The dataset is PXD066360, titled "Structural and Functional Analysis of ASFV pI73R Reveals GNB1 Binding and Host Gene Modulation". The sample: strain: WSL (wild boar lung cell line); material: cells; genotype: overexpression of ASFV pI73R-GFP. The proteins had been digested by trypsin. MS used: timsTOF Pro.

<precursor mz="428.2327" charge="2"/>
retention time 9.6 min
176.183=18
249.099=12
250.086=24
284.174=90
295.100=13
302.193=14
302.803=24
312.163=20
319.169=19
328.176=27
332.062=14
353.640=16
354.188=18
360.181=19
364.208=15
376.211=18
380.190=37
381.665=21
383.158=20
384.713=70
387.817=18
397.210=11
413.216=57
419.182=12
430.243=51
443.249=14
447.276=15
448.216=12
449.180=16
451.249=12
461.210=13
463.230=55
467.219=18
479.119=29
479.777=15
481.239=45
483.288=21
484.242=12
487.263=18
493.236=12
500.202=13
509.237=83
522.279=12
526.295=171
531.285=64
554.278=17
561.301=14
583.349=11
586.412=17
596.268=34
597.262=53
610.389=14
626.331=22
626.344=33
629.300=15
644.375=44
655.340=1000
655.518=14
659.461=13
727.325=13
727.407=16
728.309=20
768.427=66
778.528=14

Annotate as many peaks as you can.
284.174 y2 +HK | 413.216 y3 +E | 526.295 y4 +L | 655.340 y5 +E | 328.176 y5^2 | 768.427 y6 +L | 384.713 y6^2 | 443.249 b4 | 319.169 y5-H2O^2 | 554.278 b5-H2O | 380.190 internal-LEH | 509.237 internal-ELEH

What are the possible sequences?
SLELEHK, 98%

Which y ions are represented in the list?
y2, y3, y4, y5 and y6.

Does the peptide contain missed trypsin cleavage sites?
None present.

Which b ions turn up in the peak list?
b4.